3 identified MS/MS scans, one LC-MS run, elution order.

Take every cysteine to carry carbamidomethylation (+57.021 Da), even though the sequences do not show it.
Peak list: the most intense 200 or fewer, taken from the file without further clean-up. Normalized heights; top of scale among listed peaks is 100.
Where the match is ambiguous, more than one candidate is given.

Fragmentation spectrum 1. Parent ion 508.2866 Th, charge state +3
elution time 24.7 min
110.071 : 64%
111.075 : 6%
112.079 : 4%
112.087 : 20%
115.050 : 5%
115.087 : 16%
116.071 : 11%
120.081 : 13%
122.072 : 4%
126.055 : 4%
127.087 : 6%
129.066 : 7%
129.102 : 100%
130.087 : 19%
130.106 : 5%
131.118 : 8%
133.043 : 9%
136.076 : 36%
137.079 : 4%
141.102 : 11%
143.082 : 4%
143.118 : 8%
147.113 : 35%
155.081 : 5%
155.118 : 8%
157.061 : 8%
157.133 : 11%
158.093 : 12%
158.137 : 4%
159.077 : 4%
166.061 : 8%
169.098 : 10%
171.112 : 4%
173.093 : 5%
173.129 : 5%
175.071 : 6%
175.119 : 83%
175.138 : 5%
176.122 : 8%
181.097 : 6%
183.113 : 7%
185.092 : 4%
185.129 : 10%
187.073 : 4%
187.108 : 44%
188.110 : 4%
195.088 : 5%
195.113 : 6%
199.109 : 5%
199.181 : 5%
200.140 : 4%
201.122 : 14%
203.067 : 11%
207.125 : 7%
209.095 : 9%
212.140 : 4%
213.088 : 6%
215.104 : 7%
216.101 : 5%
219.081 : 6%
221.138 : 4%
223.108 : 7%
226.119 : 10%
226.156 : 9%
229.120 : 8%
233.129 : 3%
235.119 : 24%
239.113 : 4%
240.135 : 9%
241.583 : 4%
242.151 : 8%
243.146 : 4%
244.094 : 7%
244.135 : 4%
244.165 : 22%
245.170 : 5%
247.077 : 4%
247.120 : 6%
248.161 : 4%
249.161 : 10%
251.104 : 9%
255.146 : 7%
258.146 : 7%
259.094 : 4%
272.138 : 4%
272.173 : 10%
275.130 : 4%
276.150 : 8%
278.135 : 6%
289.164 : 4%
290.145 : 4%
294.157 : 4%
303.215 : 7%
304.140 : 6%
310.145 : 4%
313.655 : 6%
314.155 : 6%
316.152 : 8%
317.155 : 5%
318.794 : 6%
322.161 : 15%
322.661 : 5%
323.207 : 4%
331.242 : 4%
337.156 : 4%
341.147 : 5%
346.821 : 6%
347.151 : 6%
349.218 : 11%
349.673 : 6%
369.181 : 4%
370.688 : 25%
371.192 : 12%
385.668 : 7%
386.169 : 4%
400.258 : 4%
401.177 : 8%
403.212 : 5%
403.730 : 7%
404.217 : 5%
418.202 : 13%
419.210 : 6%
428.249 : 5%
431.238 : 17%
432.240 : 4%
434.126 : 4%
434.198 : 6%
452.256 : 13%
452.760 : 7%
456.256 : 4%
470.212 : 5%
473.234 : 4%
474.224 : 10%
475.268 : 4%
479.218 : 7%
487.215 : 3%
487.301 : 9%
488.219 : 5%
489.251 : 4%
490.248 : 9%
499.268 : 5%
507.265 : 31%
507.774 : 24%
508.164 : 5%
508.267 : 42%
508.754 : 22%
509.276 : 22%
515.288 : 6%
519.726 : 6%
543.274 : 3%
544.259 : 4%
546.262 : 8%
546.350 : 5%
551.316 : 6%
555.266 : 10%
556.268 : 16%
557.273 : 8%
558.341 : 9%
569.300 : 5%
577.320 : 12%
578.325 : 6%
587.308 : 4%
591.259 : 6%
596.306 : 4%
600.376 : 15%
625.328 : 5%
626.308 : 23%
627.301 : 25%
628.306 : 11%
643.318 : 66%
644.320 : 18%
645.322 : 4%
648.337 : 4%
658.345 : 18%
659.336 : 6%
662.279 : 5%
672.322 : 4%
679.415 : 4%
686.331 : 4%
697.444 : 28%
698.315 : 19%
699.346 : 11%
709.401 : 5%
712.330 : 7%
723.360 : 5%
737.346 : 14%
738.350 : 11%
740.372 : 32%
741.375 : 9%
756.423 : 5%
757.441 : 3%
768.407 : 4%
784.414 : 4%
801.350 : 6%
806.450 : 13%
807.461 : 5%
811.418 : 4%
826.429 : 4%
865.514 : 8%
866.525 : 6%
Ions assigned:
147.113,y1+ +K
276.150,y2+ +E
600.376,y5+ +PKV
349.218,y6++ +P
865.514,y8+ +PA
648.337,y12++
587.308,b5+
294.157,b5++
658.345,b6+ +A
826.429,b8+ +PA
129.102,y1-H2O+
130.087,y1-NH3+
258.146,y2-H2O+
679.415,y6-H2O+
235.119,b4-NH3++
569.300,b5-H2O+
130.106,y1-H2O+ 13C
Top candidate: KVEETAPAPPKVEK
Match probability: 0.90
Matched intensity: 14%
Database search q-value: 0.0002
Order taken from the database: K1-V2, E3-T5, P7-A8, P10-V12

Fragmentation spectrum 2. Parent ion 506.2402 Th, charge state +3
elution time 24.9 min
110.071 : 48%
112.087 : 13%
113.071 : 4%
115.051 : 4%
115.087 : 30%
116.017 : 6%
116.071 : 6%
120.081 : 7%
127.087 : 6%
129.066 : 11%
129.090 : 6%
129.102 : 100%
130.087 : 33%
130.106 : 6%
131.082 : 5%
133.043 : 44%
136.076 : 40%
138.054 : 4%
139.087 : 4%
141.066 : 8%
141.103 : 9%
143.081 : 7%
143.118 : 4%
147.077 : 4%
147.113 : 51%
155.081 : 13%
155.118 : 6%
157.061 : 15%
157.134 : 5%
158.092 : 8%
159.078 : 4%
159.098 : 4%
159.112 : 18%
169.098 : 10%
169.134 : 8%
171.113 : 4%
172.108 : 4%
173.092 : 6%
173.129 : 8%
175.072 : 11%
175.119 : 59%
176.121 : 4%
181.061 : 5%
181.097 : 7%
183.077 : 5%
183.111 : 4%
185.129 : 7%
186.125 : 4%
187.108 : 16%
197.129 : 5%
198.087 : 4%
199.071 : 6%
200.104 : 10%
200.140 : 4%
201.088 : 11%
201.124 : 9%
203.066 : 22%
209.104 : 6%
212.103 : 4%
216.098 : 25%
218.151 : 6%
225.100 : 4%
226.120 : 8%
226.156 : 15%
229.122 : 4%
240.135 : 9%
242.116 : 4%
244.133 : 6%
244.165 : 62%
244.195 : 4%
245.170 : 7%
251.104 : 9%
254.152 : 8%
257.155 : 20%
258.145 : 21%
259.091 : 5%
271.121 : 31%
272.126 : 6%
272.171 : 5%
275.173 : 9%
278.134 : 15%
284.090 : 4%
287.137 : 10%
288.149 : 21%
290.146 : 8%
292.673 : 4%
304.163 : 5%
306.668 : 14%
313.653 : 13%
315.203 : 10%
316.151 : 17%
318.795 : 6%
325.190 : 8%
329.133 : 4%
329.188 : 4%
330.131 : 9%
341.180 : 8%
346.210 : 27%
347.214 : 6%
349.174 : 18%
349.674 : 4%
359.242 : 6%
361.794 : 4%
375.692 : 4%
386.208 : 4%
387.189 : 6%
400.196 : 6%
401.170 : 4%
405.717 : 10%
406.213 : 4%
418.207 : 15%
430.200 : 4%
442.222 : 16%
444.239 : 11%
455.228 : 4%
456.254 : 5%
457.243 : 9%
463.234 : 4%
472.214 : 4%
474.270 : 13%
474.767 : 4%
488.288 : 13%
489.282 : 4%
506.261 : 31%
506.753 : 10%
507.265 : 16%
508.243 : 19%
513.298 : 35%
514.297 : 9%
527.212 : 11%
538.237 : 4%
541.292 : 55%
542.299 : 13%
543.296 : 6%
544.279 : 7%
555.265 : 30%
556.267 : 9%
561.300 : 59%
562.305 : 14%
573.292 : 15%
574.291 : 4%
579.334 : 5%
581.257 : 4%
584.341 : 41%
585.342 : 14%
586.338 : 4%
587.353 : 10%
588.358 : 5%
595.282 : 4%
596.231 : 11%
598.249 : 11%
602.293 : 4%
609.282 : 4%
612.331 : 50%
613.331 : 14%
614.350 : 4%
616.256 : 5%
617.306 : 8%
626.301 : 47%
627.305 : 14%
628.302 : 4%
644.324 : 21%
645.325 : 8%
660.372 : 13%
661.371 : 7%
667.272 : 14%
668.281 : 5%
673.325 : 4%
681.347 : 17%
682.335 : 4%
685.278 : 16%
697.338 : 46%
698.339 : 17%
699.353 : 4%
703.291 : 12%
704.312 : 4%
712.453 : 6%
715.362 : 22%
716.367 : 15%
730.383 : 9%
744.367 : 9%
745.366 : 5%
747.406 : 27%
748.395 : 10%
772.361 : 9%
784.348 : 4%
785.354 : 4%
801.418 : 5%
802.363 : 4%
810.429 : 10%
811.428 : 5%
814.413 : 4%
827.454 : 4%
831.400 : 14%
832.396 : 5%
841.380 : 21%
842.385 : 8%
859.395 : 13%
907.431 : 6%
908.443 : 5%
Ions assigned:
147.113,y1+ +K
244.165,y2+ +P
315.203,y3+ +A
573.292,y5+ +EE
644.324,y6+ +A
715.362,y7+ +A
616.256,b6+
703.291,b7+ +S
802.363,b8+ +V
129.102,y1-H2O+
130.087,y1-NH3+
226.156,y2-H2O+
284.090,b3-H2O+
527.212,b5-H2O+
598.249,b6-H2O+
685.278,b7-H2O+
784.348,b8-H2O+
159.078,a2+
130.106,y1-H2O+ 13C
245.170,y2+ 13C
574.291,y5+ 13C
645.325,y6+ 13C
716.367,y7+ 13C
Top candidate: EGDKDASVAAEEAPK
Match probability: 0.99
Matched intensity: 18%
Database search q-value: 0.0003
Order taken from the database: E1-A6
Apparently also in the isolation window: MRPGVACSVSQAQK [z=3] - y2+ 275.173, b2+ 288.149, y3+ 346.210, b4+ 442.222, y4+ 474.270, b5+ 541.292, y5+ 561.300, b6+ 612.331, y6+ 660.372, b7+ 772.361, b8+ 859.395, y8+ 907.431

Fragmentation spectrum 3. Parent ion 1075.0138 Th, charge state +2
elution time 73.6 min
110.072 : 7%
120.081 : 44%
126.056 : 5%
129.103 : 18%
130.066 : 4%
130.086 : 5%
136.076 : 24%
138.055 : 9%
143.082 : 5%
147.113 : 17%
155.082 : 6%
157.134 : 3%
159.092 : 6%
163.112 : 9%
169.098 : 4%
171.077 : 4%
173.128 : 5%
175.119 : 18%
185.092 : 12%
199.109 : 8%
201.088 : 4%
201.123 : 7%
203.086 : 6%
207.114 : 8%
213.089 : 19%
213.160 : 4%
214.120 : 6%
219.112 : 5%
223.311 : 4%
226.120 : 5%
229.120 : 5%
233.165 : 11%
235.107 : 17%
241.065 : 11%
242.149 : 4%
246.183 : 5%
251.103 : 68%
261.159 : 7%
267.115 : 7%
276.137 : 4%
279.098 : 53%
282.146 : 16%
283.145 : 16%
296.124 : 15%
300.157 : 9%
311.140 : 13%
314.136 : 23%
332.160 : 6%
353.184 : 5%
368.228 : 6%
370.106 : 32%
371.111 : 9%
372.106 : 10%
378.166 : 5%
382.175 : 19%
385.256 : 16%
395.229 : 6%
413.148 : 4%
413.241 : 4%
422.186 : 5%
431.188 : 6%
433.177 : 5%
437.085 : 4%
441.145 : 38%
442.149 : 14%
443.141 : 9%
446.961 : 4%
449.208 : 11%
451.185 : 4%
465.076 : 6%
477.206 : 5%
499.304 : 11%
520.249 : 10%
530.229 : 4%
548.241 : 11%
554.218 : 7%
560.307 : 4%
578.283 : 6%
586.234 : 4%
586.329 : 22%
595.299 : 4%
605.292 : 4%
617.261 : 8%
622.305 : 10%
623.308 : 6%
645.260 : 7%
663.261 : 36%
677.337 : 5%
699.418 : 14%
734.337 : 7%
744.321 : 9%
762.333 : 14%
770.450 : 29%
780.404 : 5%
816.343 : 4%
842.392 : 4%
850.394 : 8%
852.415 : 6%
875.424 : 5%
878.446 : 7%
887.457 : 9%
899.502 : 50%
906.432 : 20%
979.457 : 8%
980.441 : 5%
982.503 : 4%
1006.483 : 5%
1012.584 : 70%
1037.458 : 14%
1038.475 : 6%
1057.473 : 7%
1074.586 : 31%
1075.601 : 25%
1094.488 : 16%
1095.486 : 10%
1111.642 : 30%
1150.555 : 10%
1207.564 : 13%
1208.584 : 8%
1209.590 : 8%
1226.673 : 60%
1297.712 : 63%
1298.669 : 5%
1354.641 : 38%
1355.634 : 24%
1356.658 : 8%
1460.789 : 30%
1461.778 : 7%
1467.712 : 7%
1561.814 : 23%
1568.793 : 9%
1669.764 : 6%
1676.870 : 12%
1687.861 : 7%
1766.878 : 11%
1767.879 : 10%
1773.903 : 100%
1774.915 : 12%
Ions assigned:
147.113,y1+ +K
578.283,y5+
677.337,y6+ +V
906.432,y9+ +GGD
1037.458,y10+ +M
1150.555,y11+ +L
235.107,b2+ +AY
382.175,b3+ +F
852.415,b7+
129.103,y1-H2O+
130.086,y1-NH3+
762.333,y14-H2O++
875.424,y16-H2O++
207.114,a2+
120.081,imm F
136.076,imm Y
Top candidate: AYFILDEFLMGGDVQDTSK
Match probability: 0.90
Matched intensity: 12%
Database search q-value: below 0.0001
Order taken from the database: A1-Y2, I4-E7, G11-D13, Q15-S18

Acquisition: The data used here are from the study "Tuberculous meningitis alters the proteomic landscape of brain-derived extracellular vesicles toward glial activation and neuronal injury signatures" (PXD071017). Sample: Oryctolagus cuniculus. Conditions of this sample: material: brain-derived extracellular vesicles. The sample was digested using trypsin. Data acquired on Orbitrap Exploris 240.